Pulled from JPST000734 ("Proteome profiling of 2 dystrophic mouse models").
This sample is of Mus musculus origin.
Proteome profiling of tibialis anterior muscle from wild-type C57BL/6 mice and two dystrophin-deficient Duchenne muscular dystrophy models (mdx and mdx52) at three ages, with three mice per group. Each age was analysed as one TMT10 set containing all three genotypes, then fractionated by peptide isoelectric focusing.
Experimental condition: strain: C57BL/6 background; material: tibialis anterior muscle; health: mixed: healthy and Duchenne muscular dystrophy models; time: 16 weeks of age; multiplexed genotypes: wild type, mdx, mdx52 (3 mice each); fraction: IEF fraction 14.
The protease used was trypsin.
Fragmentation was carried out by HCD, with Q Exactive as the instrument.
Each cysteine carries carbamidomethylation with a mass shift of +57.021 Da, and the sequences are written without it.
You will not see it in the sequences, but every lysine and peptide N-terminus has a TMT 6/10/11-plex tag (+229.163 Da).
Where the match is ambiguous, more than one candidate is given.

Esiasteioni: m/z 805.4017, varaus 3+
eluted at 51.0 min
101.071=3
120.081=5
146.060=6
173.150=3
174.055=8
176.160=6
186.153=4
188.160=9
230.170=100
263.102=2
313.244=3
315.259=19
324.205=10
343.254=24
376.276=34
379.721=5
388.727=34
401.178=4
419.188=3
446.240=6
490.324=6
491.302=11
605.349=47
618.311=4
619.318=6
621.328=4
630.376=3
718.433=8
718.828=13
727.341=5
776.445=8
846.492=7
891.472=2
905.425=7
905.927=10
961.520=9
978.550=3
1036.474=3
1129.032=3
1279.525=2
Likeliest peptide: IFDLQDW(+31.99)SQEDERDK
Assignment confidence: high
Elemental formula: C99[13C]8H162N24[15N]2O37
Calculated monoisotopic mass: 2413.1803 Da
Precursor mass error: +1.2 ppm
Matched intensity: 86%
Bond coverage: 12 of 14
Protein: Succinate--CoA ligase [ADP-forming] subunit beta, mitochondrial (Sucla2, Q9Z2I9)
Location: 288-302
Observed mass: 2413.183 Da
Residues whose order the peaks leave open: S8-E10
Fragment assignments:
m/z 376.276: y1
m/z 491.302: y2
m/z 324.205: y3++
m/z 776.445: y4
m/z 388.727: y4++
m/z 891.472: y5
m/z 446.240: y5++
m/z 618.311: y8++
m/z 727.341: y9++
m/z 905.425: y12++
m/z 1036.474: y14++
m/z 343.254: b1
m/z 490.324: b2
m/z 605.349: b3
m/z 718.433: b4
m/z 846.492: b5
m/z 961.520: b6
m/z 630.376: y3-NH3
m/z 379.721: y4-H2O++
m/z 718.828: y9-NH3++
m/z 315.259: a1
m/z 263.102: internal FD
m/z 401.178: internal DER
m/z 101.071: imm Q
m/z 120.081: imm F
m/z 230.170: cleaved tag
m/z 905.927: y12++ 13C